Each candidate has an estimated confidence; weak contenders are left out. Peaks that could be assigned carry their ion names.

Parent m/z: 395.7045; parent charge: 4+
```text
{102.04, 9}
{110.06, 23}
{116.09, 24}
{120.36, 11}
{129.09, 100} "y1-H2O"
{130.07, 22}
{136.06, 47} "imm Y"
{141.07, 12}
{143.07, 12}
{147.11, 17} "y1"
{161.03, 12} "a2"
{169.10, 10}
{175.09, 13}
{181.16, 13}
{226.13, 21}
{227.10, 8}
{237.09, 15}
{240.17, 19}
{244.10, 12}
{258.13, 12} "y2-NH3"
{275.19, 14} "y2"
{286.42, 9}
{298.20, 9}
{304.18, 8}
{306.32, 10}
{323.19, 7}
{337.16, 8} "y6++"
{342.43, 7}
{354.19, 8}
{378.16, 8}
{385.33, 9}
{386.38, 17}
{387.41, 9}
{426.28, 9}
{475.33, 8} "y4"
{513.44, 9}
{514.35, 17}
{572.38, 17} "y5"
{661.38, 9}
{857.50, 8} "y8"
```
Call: STYQDKPSTPAEKK
Chance of being right: 90%
Other candidates: none in contention
Modifications: none
Formula: C68H110N18O25
Calculated monoisotopic mass: 1578.7890 Da
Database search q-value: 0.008
Source protein: Calpastatin (Cast, P51125)
Location: 459-472
Species: Mus musculus
Order not fixed by the main ion series: S1-K6, P7-S8, A11-E12

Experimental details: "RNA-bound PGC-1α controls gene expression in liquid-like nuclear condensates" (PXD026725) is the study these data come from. The sample is from Mus musculus. Cleaved with trypsin. MS2 resolution: low (0.5 m/z tolerance).